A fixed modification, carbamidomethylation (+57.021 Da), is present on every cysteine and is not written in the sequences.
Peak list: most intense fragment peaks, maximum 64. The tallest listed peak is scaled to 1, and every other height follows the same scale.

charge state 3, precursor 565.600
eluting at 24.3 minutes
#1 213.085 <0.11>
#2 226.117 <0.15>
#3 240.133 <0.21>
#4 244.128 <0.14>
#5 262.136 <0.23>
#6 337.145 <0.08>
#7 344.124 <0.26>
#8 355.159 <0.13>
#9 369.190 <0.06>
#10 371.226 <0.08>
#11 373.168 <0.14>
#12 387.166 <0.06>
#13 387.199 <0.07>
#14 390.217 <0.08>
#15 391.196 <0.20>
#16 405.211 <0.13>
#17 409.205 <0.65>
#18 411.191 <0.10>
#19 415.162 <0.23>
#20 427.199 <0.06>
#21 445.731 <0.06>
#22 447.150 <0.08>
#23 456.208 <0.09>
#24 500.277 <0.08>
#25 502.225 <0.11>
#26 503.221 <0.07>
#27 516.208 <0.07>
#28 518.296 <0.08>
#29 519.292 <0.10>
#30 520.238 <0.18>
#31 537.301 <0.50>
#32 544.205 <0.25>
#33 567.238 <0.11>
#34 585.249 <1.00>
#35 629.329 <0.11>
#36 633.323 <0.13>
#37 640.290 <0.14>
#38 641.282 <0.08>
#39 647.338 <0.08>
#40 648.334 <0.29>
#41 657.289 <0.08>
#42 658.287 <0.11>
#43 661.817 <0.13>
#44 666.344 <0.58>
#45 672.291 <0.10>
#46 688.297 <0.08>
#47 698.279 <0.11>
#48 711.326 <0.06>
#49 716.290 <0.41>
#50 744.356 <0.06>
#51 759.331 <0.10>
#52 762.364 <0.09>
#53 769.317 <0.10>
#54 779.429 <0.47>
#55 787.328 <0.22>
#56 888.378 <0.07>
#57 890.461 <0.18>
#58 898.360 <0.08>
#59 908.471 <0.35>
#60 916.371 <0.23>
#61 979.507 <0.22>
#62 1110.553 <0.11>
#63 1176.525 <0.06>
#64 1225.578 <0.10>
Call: DKEPDVLFVGDSM[Oxidation]VQ
Probability correct: 0.30
Matched peaks: 226.117 is b2-H2O, 244.128 is b2, 355.159 is b3-H2O, 373.168 is b3, 567.238 is b5-H2O, 585.249 is b5, 1110.553 is y10, 1225.578 is y11

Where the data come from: This sample is of Mus musculus origin. For digestion, trypsin was used. Source instrument: timsTOF Pro 2.